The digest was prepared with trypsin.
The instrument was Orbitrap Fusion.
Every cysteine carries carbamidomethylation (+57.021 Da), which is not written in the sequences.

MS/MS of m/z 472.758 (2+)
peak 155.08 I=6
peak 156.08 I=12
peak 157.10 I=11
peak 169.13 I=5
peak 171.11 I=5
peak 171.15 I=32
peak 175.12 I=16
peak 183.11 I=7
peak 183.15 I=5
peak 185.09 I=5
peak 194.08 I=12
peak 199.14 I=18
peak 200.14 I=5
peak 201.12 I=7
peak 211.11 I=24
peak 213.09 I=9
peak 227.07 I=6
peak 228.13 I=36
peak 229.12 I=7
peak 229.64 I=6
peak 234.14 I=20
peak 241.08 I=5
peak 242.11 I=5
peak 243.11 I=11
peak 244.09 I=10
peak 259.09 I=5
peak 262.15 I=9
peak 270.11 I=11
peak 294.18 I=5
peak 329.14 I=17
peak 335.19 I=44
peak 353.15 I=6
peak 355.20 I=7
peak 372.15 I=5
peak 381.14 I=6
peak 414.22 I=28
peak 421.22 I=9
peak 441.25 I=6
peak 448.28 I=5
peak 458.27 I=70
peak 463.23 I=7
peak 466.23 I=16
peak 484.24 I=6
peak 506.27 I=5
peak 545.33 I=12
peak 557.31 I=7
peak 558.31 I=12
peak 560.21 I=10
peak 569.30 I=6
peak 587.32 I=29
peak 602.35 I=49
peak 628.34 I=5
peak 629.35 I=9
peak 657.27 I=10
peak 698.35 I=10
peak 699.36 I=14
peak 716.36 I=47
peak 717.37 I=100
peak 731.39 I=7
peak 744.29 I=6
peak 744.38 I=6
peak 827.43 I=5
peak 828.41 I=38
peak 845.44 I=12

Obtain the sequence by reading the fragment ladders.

The precursor is at m/z 472.758, its charge is 2+, and its neutral mass is 943.501 Da.

The y series is read from the C-terminus and starts from water plus a proton (19.018):
y2 234.14: +215.12 = a gap that fits K + S (order open)
y3 335.19: +101.05 = T
y4 448.28: +113.09 = L/I
y5 545.33: +97.05 = P
y6 602.35: +57.02 = G
y7 717.37: +115.02 = D
y8 845.44: +128.07 = Q
Mass difference, last y ion to MH+: 99.07 = V

What the steps support is VQDGPLT[gap 215.12]; they leave the rest open. L stands for leucine or isoleucine, which have the same mass.

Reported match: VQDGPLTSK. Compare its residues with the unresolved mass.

215.12: SK, 215.127 by calculation
Whole peptide: calculated 943.497 Da, measured 943.501.

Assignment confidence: 90%
Fragment assignments:
ion	m/z
GP internal	155.08
a2	200.14
b2-NH3	211.11
b2	228.13
y2	234.14
QD internal	244.09
DGP internal	270.11
y3	335.19
y8-H2O²⁺	414.22
y4	448.28
y5	545.33
y6	602.35
y7	717.37
y8-H2O	827.43
y8-NH3	828.41
y8	845.44